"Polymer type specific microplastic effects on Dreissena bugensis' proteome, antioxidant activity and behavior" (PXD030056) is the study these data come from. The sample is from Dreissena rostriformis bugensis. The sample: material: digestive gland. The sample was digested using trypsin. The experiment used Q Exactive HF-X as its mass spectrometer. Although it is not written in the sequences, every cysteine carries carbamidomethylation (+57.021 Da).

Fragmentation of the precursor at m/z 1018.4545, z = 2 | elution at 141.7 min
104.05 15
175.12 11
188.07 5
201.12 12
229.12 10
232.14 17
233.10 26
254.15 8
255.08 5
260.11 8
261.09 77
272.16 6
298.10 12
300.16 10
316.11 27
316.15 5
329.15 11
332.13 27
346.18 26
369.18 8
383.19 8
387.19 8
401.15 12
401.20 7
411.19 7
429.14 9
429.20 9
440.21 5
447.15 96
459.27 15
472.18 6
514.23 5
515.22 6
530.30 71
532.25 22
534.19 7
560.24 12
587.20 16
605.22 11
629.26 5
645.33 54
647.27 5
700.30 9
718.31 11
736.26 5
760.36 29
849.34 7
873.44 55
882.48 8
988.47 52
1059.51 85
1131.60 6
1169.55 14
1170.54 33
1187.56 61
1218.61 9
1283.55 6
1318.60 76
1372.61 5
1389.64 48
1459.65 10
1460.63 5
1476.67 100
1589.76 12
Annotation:
104.05 → imm M
175.12 → y1
201.12 → internal DI-CO
229.12 → internal DI
232.14 → y2
233.10 → a2
261.09 → b2
298.10 → internal EAD-H2O
300.16 → internal ADI
316.11 → internal EAD
329.15 → y3-NH3
332.13 → b3
346.18 → y3
429.14 → b4-H2O
429.20 → internal EADI
447.15 → b4
459.27 → y4
530.30 → y5
532.25 → a5
560.24 → b5
645.33 → y6
760.36 → y7
849.34 → b8
873.44 → y8
988.47 → y9
1059.51 → y10
1169.55 → y11-H2O
1170.54 → y11-NH3
1187.56 → y11
1459.65 → y14-NH3
1476.67 → y14
1589.76 → y15
Candidates, best first:
1. MEADIAAM[Oxidation]QADLDDALNGR	very high
PTMs: oxidation on M8 | Calculated monoisotopic mass: 2034.8987 Da | Error: -2.1 ppm | Intensity explained: 75% | Cleavages seen: 15 of 18 | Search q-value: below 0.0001 | From protein: Paramyosin (DPMN_112278, A0A9D4QQI0) | Position in protein: 653-671 | Stretches of unproven order: M1-E2, A6-M8